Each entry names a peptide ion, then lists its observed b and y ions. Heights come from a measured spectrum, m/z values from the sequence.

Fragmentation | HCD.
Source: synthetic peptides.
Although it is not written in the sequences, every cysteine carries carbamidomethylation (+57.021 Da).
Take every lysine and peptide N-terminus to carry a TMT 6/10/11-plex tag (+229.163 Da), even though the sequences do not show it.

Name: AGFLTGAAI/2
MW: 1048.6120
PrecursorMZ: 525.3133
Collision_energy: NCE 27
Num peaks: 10
132.102 27 y1
203.139 58 y2
274.176 4 y3
432.245 4 y5
505.297 13 b3
618.381 27 b4
719.429 21 b5
776.450 92 b6
847.488 100 b7
918.525 46 b8

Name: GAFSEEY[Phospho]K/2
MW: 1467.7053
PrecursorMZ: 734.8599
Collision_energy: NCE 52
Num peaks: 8
287.192 100 b1
358.229 78 b2
376.276 20 y1
505.297 36 b3
592.329 18 b4
619.305 5 y2
721.372 19 b5
850.414 6 b6

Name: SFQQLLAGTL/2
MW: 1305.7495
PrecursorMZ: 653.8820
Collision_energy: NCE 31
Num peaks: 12
132.102 7 y1
233.150 22 y2
290.171 5 y3
317.202 2 b1
464.271 7 b2
474.292 17 y5
592.329 18 b3
720.388 96 b4
833.472 100 b5
946.556 60 b6
1017.593 37 b7
1074.615 14 b8

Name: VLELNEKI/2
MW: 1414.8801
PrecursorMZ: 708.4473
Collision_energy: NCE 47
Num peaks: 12
329.239 100 b1
442.323 49 b2
489.360 22 y2
571.365 78 b3
618.402 8 y3
684.449 14 b4
732.445 15 y4
798.492 14 b5
845.529 7 y5
927.535 5 b6
974.572 7 y6
1087.656 4 y7

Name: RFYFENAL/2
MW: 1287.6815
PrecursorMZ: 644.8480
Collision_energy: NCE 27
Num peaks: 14
132.102 7 y1
203.139 14 y2
317.182 4 y3
386.271 5 b1
422.239 5 b4(2+)
486.761 40 b5(2+)
533.340 3 b2
543.782 72 b6(2+)
579.301 100 b7(2+)
696.403 5 b3
843.471 5 b4
972.514 10 b5
1086.557 11 b6
1157.594 5 b7

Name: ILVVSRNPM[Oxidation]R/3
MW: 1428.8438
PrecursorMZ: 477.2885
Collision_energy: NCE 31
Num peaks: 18
175.119 96 y1
210.107 5 y3(2+)
267.129 2 y4(2+)
322.154 2 y2
343.254 26 b1
388.695 2 y6(2+)
419.207 23 y3
438.229 2 y7(2+)
449.308 56 b6(2+)
506.329 77 b7(2+)
533.250 17 y4
544.306 13 y9(2+)
554.856 17 b8(2+)
555.407 100 b3
628.373 47 b9(2+)
654.475 29 b4
741.507 7 b5
1011.651 1 b7

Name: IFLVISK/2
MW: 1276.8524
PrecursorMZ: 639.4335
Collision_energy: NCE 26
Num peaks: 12
343.254 91 b1
376.276 23 y1
463.308 56 y2
490.323 36 b2
576.392 69 y3
603.407 58 b3
675.460 55 y4
702.475 72 b4
788.544 39 y5
815.559 39 b5
902.591 14 b6
935.613 100 y6

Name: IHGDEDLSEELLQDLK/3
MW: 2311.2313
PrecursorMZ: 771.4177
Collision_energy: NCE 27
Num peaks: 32
326.684 3 b4(2+)
343.254 4 b1
366.726 2 y4(2+)
376.276 37 y1
391.206 3 b5(2+)
423.268 1 y5(2+)
448.719 41 b6(2+)
480.313 6 b2
489.360 42 y2
505.261 19 b7(2+)
548.777 20 b8(2+)
604.387 45 y3
613.299 29 b9(2+)
652.362 5 b4
677.820 100 b10(2+)
732.445 58 y4
734.362 19 b11(2+)
781.404 4 b5
790.904 3 b12(2+)
845.529 31 y5
896.431 19 b6
912.447 3 b14(2+)
958.613 8 y6
1009.515 21 b7
1087.656 4 y7
1096.547 7 b8
1216.699 1 y8
1225.590 7 b9
1303.731 2 y9
1354.632 14 b10
1467.716 6 b11
1580.801 2 b12

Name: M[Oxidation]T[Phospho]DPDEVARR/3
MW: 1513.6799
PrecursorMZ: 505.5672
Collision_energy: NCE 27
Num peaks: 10
175.119 3 y1
251.166 4 y4(2+)
315.688 19 y5(2+)
402.257 1 y3
421.728 100 y7(2+)
479.241 20 y8(2+)
558.220 2 b2
670.791 2 b9(2+)
673.247 13 b3
885.326 2 b5

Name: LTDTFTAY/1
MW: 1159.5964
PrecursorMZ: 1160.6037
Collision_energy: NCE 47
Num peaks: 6
182.081 3 y1
253.118 1 y2
343.254 44 b1
444.302 18 b2
559.329 100 b3
660.377 9 b4

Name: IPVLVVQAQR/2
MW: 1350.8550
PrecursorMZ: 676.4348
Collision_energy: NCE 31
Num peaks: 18
175.119 5 y1
343.254 79 b1
374.215 1 y3
440.307 1 b2
502.273 1 y4
505.311 2 y9(2+)
539.375 3 b3
601.342 3 y5
652.460 5 b4
700.410 4 y6
751.528 6 b5
813.494 5 y7
850.596 3 b6
912.562 2 y8
978.655 2 b7
1009.615 100 y9
1049.692 1 b8
1177.751 1 b9

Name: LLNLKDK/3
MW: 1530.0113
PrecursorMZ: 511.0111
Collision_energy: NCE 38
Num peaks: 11
343.254 67 b1
376.276 100 y1
424.784 11 y3(2+)
456.338 33 b2
481.326 22 y4(2+)
491.303 33 y2
520.865 22 b5(2+)
538.347 44 y5(2+)
570.381 22 b3
578.379 67 b6(2+)
594.889 67 y6(2+)

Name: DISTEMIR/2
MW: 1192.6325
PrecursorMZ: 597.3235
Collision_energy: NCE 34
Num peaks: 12
175.119 82 y1
288.203 4 y2
345.197 49 b1
419.243 22 y3
458.281 13 b2
545.313 6 b3
646.361 12 b4
736.366 23 y6
775.404 100 b5
849.450 49 y7
906.444 84 b6
1019.528 26 b7

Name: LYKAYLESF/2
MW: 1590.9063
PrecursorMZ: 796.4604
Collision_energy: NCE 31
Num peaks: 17
166.086 5 y1
253.118 7 y2
343.254 17 b1
382.161 1 y3
467.810 24 b4(2+)
506.318 8 b2
549.342 64 b5(2+)
605.884 53 b6(2+)
670.405 100 b7(2+)
713.921 37 b8(2+)
863.576 3 b3
934.613 4 b4
1086.603 4 y7
1097.676 5 b5
1210.760 2 b6
1249.667 9 y8
1339.803 2 b7